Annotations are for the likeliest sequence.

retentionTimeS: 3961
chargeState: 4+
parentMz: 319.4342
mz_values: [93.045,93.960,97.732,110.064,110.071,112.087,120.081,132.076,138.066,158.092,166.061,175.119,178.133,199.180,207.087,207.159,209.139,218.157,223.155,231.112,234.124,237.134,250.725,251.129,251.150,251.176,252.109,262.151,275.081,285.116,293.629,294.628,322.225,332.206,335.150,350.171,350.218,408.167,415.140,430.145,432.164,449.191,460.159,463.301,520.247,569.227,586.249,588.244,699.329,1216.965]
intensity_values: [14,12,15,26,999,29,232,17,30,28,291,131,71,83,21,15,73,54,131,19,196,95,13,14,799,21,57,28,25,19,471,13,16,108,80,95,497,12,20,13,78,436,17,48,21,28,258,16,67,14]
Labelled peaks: [(175.119, "y1 +R"), (335.150, "y2 +C[Carbamidomethyl]"), (449.191, "y3 +N"), (586.249, "y4 +H"), (293.629, "y4++"), (699.329, "y5 +L"), (350.171, "y5++"), (251.150, "b2 +IH"), (350.218, "b3 +V"), (463.301, "b4 +L"), (158.092, "y1-NH3"), (432.164, "y3-NH3"), (569.227, "y4-NH3"), (285.116, "y4-NH3++"), (332.206, "b3-H2O"), (223.155, "a2"), (322.225, "a3"), (209.139, "int(HV-CO)"), (237.134, "int(HV)"), (252.109, "int(HN)"), (275.081, "int(NC[Carbamidomethyl])"), (110.071, "immonium H"), (112.087, "immonium R-NH3")]
Potential peptides:
1. IHVLILHNC[Carbamidomethyl]R - 99%
Intensity explained: 78%
Source protein: Titin (Ttn, A2ASS6)
Precursor neutral mass: 1273.708 Da

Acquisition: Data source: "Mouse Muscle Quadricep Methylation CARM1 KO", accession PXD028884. The origin of the sample is Mus musculus. Urea lysis with sonication, reduction/alkylation, trypsin digestion, C18 desalting; high pH SCX fractions (3 elutions) or PTMScan MMA/ADMA/SDMA immunoaffinity enrichment; nanoLC C18 reversed-phase, positive-mode DDA top-10 on Orbitrap. Digestion: trypsin. Instrument = Q Exactive HF; fragmentation = HCD.